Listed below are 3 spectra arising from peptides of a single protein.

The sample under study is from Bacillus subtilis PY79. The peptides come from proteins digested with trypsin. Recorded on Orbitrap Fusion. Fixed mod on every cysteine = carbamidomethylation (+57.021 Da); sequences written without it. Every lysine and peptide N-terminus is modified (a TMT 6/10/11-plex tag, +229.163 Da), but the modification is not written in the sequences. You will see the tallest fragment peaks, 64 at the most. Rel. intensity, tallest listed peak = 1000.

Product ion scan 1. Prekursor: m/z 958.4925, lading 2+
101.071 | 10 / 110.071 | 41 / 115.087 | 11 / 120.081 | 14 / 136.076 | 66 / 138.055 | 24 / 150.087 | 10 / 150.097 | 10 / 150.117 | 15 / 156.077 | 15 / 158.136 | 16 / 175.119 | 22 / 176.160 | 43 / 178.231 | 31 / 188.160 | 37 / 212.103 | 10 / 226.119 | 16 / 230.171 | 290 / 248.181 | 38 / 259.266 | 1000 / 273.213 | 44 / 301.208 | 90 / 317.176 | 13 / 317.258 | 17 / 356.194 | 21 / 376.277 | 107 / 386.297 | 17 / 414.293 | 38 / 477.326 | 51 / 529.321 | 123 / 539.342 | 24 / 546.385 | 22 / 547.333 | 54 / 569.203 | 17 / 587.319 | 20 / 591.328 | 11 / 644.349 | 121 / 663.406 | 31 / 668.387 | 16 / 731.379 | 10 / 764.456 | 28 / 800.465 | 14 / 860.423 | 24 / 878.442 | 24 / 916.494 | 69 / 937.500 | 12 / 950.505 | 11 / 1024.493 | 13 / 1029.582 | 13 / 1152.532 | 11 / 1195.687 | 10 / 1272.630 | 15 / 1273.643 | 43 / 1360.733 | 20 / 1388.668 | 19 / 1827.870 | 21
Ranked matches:
#1 ALDDSEYETWTK [confident, 99%]
Peak identities: y1 +K = 376.277; y2 +T = 477.326; y3 +W = 663.406; y4 +T = 764.456; y8 = 1272.630; b1 +A = 301.208; b2 +L = 414.293; b3 +D = 529.321; b4 +D = 644.349; b5 +S = 731.379; b6 +E = 860.423; b8 +YE = 1152.532; a1 = 273.213; a2 = 386.297; Y immonium = 136.076; intact tag = 230.171

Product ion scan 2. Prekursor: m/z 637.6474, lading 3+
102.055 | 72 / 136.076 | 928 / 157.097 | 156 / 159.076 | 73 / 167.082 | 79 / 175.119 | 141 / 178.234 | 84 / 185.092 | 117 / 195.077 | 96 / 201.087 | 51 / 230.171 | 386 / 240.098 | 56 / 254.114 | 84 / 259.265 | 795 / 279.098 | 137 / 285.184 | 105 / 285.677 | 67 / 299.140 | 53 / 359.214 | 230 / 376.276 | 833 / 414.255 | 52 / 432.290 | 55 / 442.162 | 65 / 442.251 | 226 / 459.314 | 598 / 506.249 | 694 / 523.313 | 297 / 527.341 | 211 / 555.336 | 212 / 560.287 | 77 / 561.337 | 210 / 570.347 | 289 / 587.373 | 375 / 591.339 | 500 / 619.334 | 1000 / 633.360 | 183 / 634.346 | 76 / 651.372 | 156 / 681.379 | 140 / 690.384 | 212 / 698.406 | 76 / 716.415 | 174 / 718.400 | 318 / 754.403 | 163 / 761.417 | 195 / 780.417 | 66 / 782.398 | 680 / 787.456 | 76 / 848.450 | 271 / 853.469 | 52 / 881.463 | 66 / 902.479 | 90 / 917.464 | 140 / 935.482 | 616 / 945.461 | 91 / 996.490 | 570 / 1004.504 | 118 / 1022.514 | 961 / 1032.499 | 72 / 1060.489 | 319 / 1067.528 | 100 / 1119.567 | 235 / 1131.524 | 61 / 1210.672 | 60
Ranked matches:
#1 EM[Oxidation]IYYDAEQM[Oxidation]K [confident, 99%]
Peak identities: y1 +K = 376.276; y2 +M[Oxidation] = 523.313; y3 +Q = 651.372; y4 +E = 780.417; b1 +E = 359.214; b2 +M[Oxidation] = 506.249; b3 +I = 619.334; b4 +Y = 782.398; b5 +Y = 945.461; b6 +D = 1060.489; b7 +A = 1131.524; y2-CH4SO = 459.314; y3-CH4SO = 587.373; y3-H2O = 633.360; y3-NH3 = 634.346; y4-CH4SO = 716.415; y5-CH4SO = 787.456; y6-CH4SO = 902.479; b2-CH4SO = 442.251; b3-CH4SO = 555.336; b4-CH4SO = 718.400; b5-CH4SO = 881.463; b6-CH4SO = 996.490; b7-CH4SO = 1067.528; a3 = 591.339; a4 = 754.403; a5 = 917.464; a6 = 1032.499; int(YYD) = 442.162; E immonium = 102.055; Y immonium = 136.076; intact tag = 230.171

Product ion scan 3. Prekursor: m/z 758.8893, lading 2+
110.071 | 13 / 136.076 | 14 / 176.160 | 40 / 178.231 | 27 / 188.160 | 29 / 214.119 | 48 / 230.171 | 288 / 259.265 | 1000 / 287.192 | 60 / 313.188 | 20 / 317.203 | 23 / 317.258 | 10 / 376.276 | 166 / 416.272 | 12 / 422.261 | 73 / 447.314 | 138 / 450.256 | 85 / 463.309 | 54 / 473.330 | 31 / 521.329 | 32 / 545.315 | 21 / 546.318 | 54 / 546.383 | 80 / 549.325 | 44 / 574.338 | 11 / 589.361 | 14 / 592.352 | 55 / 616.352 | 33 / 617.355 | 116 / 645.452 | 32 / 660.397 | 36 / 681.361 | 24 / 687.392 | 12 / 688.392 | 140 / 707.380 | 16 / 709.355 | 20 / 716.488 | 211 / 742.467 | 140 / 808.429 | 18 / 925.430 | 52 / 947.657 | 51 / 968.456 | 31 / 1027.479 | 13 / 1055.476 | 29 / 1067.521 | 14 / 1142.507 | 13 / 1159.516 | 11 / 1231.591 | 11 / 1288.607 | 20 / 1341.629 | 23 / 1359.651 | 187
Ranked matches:
#1 GYVCTDESK [confident, 99%]
Peak identities: y1 +K = 376.276; y2 +S = 463.309; y3 +E = 592.352; y4 +D = 707.380; y5 +T = 808.429; y6 +C = 968.456; y7 +V = 1067.521; b1 +G = 287.192; b2 +Y = 450.256; b3 +V = 549.325; b4 +C = 709.355; b6 +TD = 925.430; y3-H2O = 574.338; a2 = 422.261; a3 = 521.329; a4 = 681.361; Y immonium = 136.076; intact tag = 230.171

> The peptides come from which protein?
Spore coat protein S (cotS, P46914).

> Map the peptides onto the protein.
EMIYYDAEQMK (105-115), GYVCTDESK (130-138), ALDDSEYETWTK (193-204).

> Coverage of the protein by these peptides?
9% of the sequence (32 out of 351 residues).